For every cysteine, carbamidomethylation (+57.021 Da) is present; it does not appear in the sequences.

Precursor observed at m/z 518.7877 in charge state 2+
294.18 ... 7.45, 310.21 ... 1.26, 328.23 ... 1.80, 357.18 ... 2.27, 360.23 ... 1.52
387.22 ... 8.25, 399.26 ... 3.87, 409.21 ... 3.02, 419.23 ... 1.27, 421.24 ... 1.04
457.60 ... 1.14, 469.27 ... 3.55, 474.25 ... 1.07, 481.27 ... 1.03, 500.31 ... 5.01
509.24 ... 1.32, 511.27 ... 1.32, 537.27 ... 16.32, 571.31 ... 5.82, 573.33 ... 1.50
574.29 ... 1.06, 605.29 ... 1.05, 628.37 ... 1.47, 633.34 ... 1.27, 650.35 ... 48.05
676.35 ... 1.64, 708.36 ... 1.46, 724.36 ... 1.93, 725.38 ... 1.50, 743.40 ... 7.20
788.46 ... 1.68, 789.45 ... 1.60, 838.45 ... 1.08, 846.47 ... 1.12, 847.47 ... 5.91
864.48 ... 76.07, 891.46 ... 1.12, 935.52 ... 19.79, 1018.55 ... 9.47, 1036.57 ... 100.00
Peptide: TAK[hydroxyisobutyryl]LQDFK
Match probability: 90%
Molecular formula: C47H77N11O15
Calculated monoisotopic mass: 1035.5601 Da
Precursor mass error: +0.8 ppm
Neutral mass: 1035.561 Da
Order not shown by the fragments: F7-K8
Labelled peaks: p 1036.57 | y6 864.48 | y5 650.35 | y7 935.52 | y4 537.27 | b3 387.22 | y2 294.18 | b6 743.40 | K[hydroxyisobutyryl]LQD internal 571.31 | b4 500.31 | AK[hydroxyisobutyryl]L internal 399.26 | y3 409.21 | LQD internal 357.18 | K[hydroxyisobutyryl]L internal 328.23 | b6-H2O 725.38 | b5 628.37 | y6-H2O 846.47

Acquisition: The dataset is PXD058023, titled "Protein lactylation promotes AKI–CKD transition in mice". In terms of species, the sample is from Mus musculus. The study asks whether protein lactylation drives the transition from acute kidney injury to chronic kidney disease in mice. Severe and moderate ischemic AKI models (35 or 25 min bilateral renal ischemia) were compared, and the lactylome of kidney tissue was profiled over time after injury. Sample details: material: kidney. The proteins had been digested by trypsin. The instrument was timsTOF Pro. The software merged each recognised isotope cluster into one peak at charge 1.